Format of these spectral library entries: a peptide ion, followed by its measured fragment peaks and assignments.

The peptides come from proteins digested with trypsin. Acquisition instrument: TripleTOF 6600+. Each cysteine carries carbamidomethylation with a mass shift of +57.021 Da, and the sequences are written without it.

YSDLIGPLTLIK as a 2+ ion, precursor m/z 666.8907
[120.079,6]
[129.102,6] (y1-H2O)
[136.074,16] (imm(Y))
[147.065,4]
[147.114,4] (y1)
[187.142,14]
[207.034,8]
[215.143,6]
[221.086,14]
[223.106,6] (a2)
[251.098,8] (b2)
[267.000,10]
[281.053,14]
[295.099,6]
[341.016,73]
[355.066,46]
[359.025,8]
[366.128,14] (b3)
[415.036,12]
[419.258,4]
[429.086,100]
[429.233,6] (internal SDLI)
[451.217,10] (a4)
[464.280,4]
[479.208,22] (b4)
[482.294,4]
[548.236,2]
[548.282,2]
[564.301,4] (a5)
[565.297,4]
[592.300,16] (b5)
[651.122,4]
[657.410,6]
[658.402,2]
[658.442,2]
[660.392,4]
[684.442,2]
[684.505,2]
[741.482,54] (y7)
[809.463,4]
[854.577,20] (y8)
[892.462,6]
[897.498,4]
[919.547,4]
[967.621,2]
[967.687,2]
[1048.493,2]
[1082.691,8] (y10)
[1094.547,2]
[1095.086,2]
[1096.560,2]
[1098.319,2]
[1169.697,10] (y11)
[1194.648,2]
[1201.552,2]
[1207.675,2]
[1321.133,2]
[1336.760,2]
[1361.680,2]
[1396.555,2]
[1411.613,2]
[1418.656,2]
[1424.566,2]
[1468.750,2]
ID confidence: almost certain